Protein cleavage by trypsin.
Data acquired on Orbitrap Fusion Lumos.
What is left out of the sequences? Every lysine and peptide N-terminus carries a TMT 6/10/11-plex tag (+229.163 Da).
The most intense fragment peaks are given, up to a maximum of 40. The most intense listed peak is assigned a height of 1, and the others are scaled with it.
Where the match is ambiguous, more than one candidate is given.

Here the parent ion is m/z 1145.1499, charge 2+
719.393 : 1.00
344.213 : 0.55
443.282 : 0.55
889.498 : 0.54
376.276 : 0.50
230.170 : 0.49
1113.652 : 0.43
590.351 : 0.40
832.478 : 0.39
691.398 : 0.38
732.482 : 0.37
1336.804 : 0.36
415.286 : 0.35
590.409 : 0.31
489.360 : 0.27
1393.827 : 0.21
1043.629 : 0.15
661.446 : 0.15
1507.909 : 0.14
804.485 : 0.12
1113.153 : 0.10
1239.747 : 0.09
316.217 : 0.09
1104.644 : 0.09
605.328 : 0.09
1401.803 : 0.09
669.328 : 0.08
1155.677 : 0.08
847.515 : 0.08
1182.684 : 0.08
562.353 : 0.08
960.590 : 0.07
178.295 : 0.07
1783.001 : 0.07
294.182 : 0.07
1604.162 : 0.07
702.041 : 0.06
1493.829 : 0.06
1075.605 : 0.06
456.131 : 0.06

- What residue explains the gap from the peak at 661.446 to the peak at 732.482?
  Peak-to-peak difference 71.036; matches alanine (A), residue mass 71.037.

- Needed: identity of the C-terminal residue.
  Lysine, K.

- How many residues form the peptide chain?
  17 amino acid residues.

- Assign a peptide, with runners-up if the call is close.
  NVFELGPPVM[Oxidation]LDAATLK
Confidence: almost certain

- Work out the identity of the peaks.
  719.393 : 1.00 [b4]
344.213 : 0.55 [b1]
443.282 : 0.55 [b2]
889.498 : 0.54 [b6]
376.276 : 0.50 [y1]
230.170 : 0.49 [intact tag]
1113.652 : 0.43 [?]
590.351 : 0.40 [b3]
832.478 : 0.39 [b5]
691.398 : 0.38 [a4]
732.482 : 0.37 [y5]
1336.804 : 0.36 [y11-CH4SO]
415.286 : 0.35 [a2]
590.409 : 0.31 [y3]
489.360 : 0.27 [y2]
1393.827 : 0.21 [y12-CH4SO]
1043.629 : 0.15 [y8-CH4SO]
661.446 : 0.15 [y4]
1507.909 : 0.14 [?]
804.485 : 0.12 [a5]
1113.153 : 0.10 [prec-CH4SO++]
1239.747 : 0.09 [y10-CH4SO]
316.217 : 0.09 [a1]
1104.644 : 0.09 [?]
605.328 : 0.09 [?]
1401.803 : 0.09 [?]
669.328 : 0.08 [int PPVM[Oxidation]LD]
1155.677 : 0.08 [?]
847.515 : 0.08 [y6]
1182.684 : 0.08 [?]
562.353 : 0.08 [a3]
960.590 : 0.07 [y7]
178.295 : 0.07 [?]
1783.001 : 0.07 [?]
294.182 : 0.07 [int PPV]
1604.162 : 0.07 [?]
702.041 : 0.06 [?]
1493.829 : 0.06 [b12-CH4SO]
1075.605 : 0.06 [?]
456.131 : 0.06 [?]

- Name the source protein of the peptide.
  Interferon-related developmental regulator 1 (LSMEM1, A0A8C0SR51), residues 396 to 412 (shared; other genes: 1).

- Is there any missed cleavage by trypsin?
  Missed cleavages: none.

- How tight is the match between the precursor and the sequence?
  Error -0.1 ppm vs. calculated m/z 1145.1501.

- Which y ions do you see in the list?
  y1, y2, y3, y4, y5, y6 and y7.